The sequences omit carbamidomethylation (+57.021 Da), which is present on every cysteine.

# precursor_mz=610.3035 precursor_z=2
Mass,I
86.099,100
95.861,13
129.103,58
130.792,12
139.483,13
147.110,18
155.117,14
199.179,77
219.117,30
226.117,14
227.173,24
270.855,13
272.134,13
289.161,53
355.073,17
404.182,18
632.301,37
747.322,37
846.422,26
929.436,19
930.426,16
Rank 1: LIM(+15.99)VDLDDNR
Assignment confidence: almost certain, 99%
Neutral mass: 1218.592 Da; Residues the ladder does not order: M3-V4, L6-D7, N9-R10
What each peak is: imm. L/I = 86.099, a2 = 199.179, b2 = 227.173, y2-NH3 = 272.134, y2 = 289.161, y3 = 404.182, y5 = 632.301, y6 = 747.322

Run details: The study's record names Streptococcus pneumoniae TIGR4 and Streptococcus pneumoniae D39. Experimental condition: strain: TIGR4; genotype: wild type; material: cell lysate; extract: size-exclusion fractions 4-5, >10 kDa, SDS-PAGE band. The protease here was trypsin. The data come from Q Exactive HF.